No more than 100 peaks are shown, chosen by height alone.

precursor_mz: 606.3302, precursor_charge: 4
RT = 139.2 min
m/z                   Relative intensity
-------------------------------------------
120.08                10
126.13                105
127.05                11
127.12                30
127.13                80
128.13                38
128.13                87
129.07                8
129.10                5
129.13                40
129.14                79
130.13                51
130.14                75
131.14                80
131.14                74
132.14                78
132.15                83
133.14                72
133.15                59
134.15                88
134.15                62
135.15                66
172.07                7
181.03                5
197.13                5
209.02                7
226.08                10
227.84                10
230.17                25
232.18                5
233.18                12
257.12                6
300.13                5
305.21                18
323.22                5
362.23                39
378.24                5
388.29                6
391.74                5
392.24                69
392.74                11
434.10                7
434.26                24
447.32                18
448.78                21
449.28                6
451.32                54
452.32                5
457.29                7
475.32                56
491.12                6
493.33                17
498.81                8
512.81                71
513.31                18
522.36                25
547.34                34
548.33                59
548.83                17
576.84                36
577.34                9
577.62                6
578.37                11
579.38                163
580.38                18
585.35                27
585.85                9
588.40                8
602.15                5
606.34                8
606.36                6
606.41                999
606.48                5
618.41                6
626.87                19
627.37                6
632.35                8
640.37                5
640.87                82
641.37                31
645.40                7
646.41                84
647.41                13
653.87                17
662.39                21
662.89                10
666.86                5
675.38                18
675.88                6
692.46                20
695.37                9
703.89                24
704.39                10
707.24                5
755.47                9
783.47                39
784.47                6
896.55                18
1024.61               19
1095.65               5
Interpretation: (+304.21)-EIVHLQAGQC(+47.98)GNQIGAK(+304.21)
Est. probability: 65%
Other possibilities: (+304.21)-EIVHIQAGQC(+47.98)GNQIGAK(+304.21) (prob. 25%)
Leucine and isoleucine cannot be told apart here.
Precursor neutral mass: 2421.292 Da
Peaks accounted for (best match):
* 451.32 = y1
* 522.36 = y2
* 579.38 = y3
* 692.46 = y4
* 434.26 = b1
* 547.34 = b2
* 646.41 = b3
* 783.47 = b4
* 392.24 = b4^2
* 896.55 = b5
* 448.78 = b5^2
* 1024.61 = b6
* 512.81 = b6^2
* 1095.65 = b7
* 548.33 = b7^2
* 576.84 = b8^2
* 640.87 = b9^2
* 632.35 = b9-NH3^2
* 618.41 = a3
* 755.47 = a4
* 129.07 = internal AG
* 172.07 = internal GN
* 181.03 = internal C(+47.98)G-CO
* 209.02 = internal C(+47.98)G
* 257.12 = internal QAG
* 300.13 = internal GNQ
* 305.21 = tag ion
* 126.13 = tag reporter
* 127.12 = tag reporter
* 127.13 = tag reporter
* 128.13 = tag reporter
* 128.13 = tag reporter
* 129.13 = tag reporter
* 129.14 = tag reporter
* 130.13 = tag reporter
* 130.14 = tag reporter
* 131.14 = tag reporter
* 131.14 = tag reporter
* 132.14 = tag reporter
* 132.15 = tag reporter
* 133.14 = tag reporter
* 133.15 = tag reporter
* 134.15 = tag reporter
* 134.15 = tag reporter
* 135.15 = tag reporter
* 392.74 = b4^2 M+1
* 449.28 = b5^2 M+1
* 452.32 = y1 M+1
* 513.31 = b6^2 M+1
* 548.83 = b7^2 M+1
* 577.34 = b8^2 M+1
* 580.38 = y3 M+1
* 641.37 = b9^2 M+1
* 647.41 = b3 M+1
* 784.47 = b4 M+1

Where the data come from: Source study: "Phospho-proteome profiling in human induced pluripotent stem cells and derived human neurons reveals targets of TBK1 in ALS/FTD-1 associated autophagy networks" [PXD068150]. Sampled organism(s): Homo sapiens. Proteins were digested with trypsin. MS2 fragmentation method: HCD.